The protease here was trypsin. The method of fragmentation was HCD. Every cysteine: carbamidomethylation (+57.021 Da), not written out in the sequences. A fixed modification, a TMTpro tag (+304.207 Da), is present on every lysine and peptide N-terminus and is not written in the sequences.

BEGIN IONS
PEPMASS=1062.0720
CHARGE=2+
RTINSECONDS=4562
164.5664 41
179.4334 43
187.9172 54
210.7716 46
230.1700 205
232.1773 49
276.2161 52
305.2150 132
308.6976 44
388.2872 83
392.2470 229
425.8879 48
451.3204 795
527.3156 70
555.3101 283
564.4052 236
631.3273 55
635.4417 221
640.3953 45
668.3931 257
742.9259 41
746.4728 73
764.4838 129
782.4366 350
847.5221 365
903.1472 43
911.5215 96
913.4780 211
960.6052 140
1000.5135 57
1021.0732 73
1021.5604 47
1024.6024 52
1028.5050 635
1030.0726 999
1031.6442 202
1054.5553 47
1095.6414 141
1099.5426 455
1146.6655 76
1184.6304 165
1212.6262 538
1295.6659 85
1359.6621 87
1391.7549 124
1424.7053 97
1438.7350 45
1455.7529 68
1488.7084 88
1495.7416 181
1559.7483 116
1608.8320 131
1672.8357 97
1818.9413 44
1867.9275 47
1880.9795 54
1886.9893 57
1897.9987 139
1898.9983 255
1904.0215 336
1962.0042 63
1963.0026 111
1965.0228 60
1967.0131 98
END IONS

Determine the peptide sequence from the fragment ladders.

The precursor m/z of 1062.0720 at charge 2+ translates to a neutral mass of 2122.129 Da.

y series, C-terminal residue first, counted from water plus a proton (19.018):
y1 451.3204: +432.3026 = K(+304.21)
y2 564.4052: +113.0848 = L/I
y3 635.4417: +71.0365 = A
y4 764.4838: +129.0421 = E
y5 911.5215: +147.0377 = M(+15.99)
y6 1024.6024: +113.0809 = L/I
y7 1095.6414: +71.0390 = A
y ion 1455.7529: +360.1115 = a gap (residues unknown)
The gap from the last y ion to the whole peptide (MH+) is 667.38, which corresponds to a gap (residues unknown)

b fragments, read from the N-terminus, starting with one proton (1.007):
b1 392.2470: +391.2397 = S with the terminal +304.21
b2 555.3101: +163.0631 = Y
b3 668.3931: +113.0830 = L/I
b4 782.4366: +114.0435 = N
b5 913.4780: +131.0414 = M
b6 1028.5050: +115.0270 = D
b7 1099.5426: +71.0376 = A
b8 1212.6262: +113.0836 = L/I
b9 1359.6621: +147.0359 = M(+15.99)
b10 1488.7084: +129.0463 = E
b11 1559.7483: +71.0399 = A
b12 1672.8357: +113.0874 = L/I
Going from the last b ion to the whole peptide (MH+ minus water): 432.29 = K(+304.21)

The match is SYLNMDAIM[Oxidation]EAIK (calculated mass 2122.130 Da). Telling L from I takes more than these masses.

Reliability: 99%
Annotation:
* 305.2150 = cleaved tag
* 392.2470 = b1
* 451.3204 = y1
* 527.3156 = a2
* 555.3101 = b2
* 564.4052 = y2
* 635.4417 = y3
* 640.3953 = a3
* 668.3931 = b3
* 746.4728 = y4-H2O
* 764.4838 = y4
* 782.4366 = b4
* 847.5221 = y5-CH4SO
* 911.5215 = y5
* 913.4780 = b5
* 960.6052 = y6-CH4SO
* 1000.5135 = a6
* 1024.6024 = y6
* 1028.5050 = b6
* 1030.0726 = prec-CH4SO^2+
* 1031.6442 = y7-CH4SO
* 1095.6414 = y7
* 1099.5426 = b7
* 1146.6655 = y8-CH4SO
* 1184.6304 = a8
* 1212.6262 = b8
* 1295.6659 = b9-CH4SO
* 1359.6621 = b9
* 1391.7549 = y10-CH4SO
* 1424.7053 = b10-CH4SO
* 1438.7350 = y10-NH3
* 1455.7529 = y10
* 1488.7084 = b10
* 1495.7416 = b11-CH4SO
* 1559.7483 = b11
* 1608.8320 = b12-CH4SO
* 1672.8357 = b12